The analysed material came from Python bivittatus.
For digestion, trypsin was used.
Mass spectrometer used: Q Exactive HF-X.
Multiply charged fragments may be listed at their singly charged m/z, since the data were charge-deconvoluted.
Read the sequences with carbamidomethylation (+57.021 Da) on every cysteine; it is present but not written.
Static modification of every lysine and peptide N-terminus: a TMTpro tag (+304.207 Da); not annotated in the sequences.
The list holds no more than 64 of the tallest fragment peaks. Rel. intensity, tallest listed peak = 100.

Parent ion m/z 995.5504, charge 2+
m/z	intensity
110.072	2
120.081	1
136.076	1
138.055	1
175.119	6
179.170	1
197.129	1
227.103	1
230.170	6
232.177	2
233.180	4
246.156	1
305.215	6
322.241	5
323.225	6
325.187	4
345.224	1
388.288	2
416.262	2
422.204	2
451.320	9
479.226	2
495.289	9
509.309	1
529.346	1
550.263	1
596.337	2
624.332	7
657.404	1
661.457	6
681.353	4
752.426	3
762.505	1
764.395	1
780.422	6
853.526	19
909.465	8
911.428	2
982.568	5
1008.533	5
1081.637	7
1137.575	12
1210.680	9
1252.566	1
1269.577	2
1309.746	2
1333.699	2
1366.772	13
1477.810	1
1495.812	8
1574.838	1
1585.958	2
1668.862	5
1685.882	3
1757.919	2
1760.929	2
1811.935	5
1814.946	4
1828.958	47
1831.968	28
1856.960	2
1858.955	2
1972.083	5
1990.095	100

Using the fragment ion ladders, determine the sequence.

The precursor m/z of 995.5504 at charge 2+ translates to a neutral mass of 1989.086 Da.

We read the y series from the C-terminus, starting from water plus a proton (19.018):
y1 175.119: +156.101 = R
y2 246.156: +71.037 = A
y3 345.224: +99.068 = V
y4 416.262: +71.038 = A
y5 529.346: +113.084 = L/I
y6 657.404: +128.058 = Q
y8 853.526: +196.122 = maybe P + V; order not shown
y9 982.568: +129.042 = E
y10 1081.637: +99.069 = V
y11 1210.680: +129.043 = E
y12 1309.746: +99.066 = V
y13 1366.772: +57.026 = G
y14 1495.812: +129.040 = E
Gap from the last y ion to MH+: 494.28 = W(+3.99) with the terminal +304.21

Take a proton (1.007) as the start and read the b series from the N-terminus:
b1 495.289: +494.282 = W(+3.99) with the terminal +304.21
b2 624.332: +129.043 = E
b3 681.353: +57.021 = G
b4 780.422: +99.069 = V
b5 909.465: +129.043 = E
b6 1008.533: +99.068 = V
b7 1137.575: +129.042 = E
b9 1333.699: +196.124 = maybe P + V; order not shown
b11 1574.838: +241.139 = maybe L/I + Q; order not shown

What the steps support is W[Trp->Kynurenin]EGVEVE<gap 196.124>QLAVAR; they leave the rest open. Mass does not tell L from I, so L stands for either.

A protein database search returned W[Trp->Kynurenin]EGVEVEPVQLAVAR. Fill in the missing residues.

- PV: calculated 196.121, observed 196.124
Calculated mass 1989.086 Da; observed 1989.086 Da.

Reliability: strong, 90%
Labelled peaks: y1 at 175.12, y2 at 246.16, y3 at 345.22, y4 at 416.26, y5 at 529.35, y6 at 657.40, y8 at 853.53, y9 at 982.57, y10 at 1081.64, y11 at 1210.68, y12 at 1309.75, y13 at 1366.77, y14 at 1495.81, b1 at 495.29, b2 at 624.33, b3 at 681.35, b4 at 780.42, b5 at 909.47, b6 at 1008.53, b7 at 1137.58, b9 at 1333.70, b11 at 1574.84, y14-H2O at 1477.81, a2 at 596.34, a4 at 752.43, prec at 1990.10, internal PVQ at 325.19, internal PVQLA at 509.31, intact tag at 305.22